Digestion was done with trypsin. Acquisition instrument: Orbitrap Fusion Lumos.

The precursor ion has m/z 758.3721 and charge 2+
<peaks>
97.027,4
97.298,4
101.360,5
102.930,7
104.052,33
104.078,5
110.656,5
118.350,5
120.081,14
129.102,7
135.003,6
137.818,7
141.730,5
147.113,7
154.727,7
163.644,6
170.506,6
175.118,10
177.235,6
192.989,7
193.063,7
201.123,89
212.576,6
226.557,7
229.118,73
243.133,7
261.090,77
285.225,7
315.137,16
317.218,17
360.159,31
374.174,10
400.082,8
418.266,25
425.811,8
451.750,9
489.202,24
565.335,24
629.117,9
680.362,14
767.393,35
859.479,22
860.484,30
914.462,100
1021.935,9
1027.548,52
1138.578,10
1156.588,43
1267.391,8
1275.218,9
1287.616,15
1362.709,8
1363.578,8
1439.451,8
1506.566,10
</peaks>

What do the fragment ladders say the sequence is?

The precursor, m/z 758.3721 with charge state 2+, has neutral mass 1514.730 Da.

y ladder, read from the C-terminal end, beginning with water plus a proton (19.018):
y1 147.113: +128.095 = K
y3 317.218: +170.105 = a gap that fits A + V, or G + L/I (order open)
y4 418.266: +101.048 = T
y5 565.335: +147.069 = F
y6 680.362: +115.027 = D
y7 767.393: +87.031 = S
y8 914.462: +147.069 = F
y9 1027.548: +113.086 = L/I
y10 1156.588: +129.040 = E
Remaining mass between the last y ion and MH+: 359.15 = a gap (residues unknown)

The b-ion series, read from the N-terminus, with a start of 1.007 (one proton):
b2 229.118: +228.111 = a gap that fits D + L/I, or E + V, or M + P (order open)
b3 360.159: +131.041 = M
b4 489.202: +129.043 = E

Together the steps give (228.111 Da)MELFSDFT(170.105 Da)K, with each open stretch written as its mass. Mass does not tell L from I, so L stands for either.

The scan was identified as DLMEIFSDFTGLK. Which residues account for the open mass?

DL weighs 228.111, for the gap of 228.111.
GL weighs 170.106, for the gap of 170.105.
Total: 1514.733 Da calculated, 1514.730 Da from the precursor.

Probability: 99%
Ion assignments:
- 104.052: M immonium
- 120.081: F immonium
- 129.102: y1-H2O+
- 147.113: y1+
- 201.123: a2+
- 229.118: b2+
- 243.133: int EI
- 261.090: int ME
- 317.218: y3+
- 360.159: b3+
- 374.174: int LME
- 418.266: y4+
- 489.202: b4+
- 565.335: y5+
- 680.362: y6+
- 767.393: y7+
- 914.462: y8+
- 1027.548: y9+
- 1138.578: y10-H2O+
- 1156.588: y10+